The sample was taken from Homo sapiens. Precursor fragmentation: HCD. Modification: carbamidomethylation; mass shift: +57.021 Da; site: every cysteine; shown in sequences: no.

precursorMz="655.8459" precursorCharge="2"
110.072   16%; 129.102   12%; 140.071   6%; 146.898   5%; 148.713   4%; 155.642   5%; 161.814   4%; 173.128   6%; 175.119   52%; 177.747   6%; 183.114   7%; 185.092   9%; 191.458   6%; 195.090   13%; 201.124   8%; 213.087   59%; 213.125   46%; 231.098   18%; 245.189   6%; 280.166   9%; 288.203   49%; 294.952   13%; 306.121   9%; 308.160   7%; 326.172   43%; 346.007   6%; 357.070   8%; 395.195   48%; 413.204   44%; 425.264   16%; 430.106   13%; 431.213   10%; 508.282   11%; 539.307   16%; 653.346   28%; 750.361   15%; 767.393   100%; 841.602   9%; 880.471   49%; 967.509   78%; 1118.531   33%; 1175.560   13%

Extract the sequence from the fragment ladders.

The precursor at m/z 655.8459, charge 2+, has a neutral mass of 1309.677 Da.

y ladder from the C-terminus, baseline water + proton = 19.018:
y1 175.119: +156.101 = R
y2 288.203: +113.084 = L/I
y3 425.264: +137.061 = H
y4 539.307: +114.043 = N
y5 653.346: +114.039 = N
y6 767.393: +114.047 = N
y7 880.471: +113.078 = L/I
y8 967.509: +87.038 = S
MH+ - last y ion: 343.18 = a gap (residues unknown)

b ladder (N-terminus first), start = proton (1.007):
b2 231.098: +230.091 = possibly E + T, or M + V
b4 431.213: +200.115 = possibly L/I + S, or T + V

The complement of y 967.509 lies 113.08 from b 231.098: L/I

From these steps alone: (230.091 Da)LSLNNNHLR. Each L may be isoleucine.

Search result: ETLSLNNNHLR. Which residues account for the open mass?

230.091 Da is ET, whose residues add up to 230.090.
Calculated mass 1309.674 Da; observed 1309.677 Da.

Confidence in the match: 99%
Ion assignments: 175.119 y(1); 288.203 y(2); 425.264 y(3); 539.307 y(4); 653.346 y(5); 767.393 y(6); 880.471 y(7); 967.509 y(8); 231.098 b(2); 431.213 b(4); 750.361 y(6)-NH3; 213.087 b(2)-H2O; 326.172 b(3)-H2O; 413.204 b(4)-H2O; 173.128 int(LS-CO); 183.114 int(LS-H2O); 201.124 int(LS); 110.072 immonium H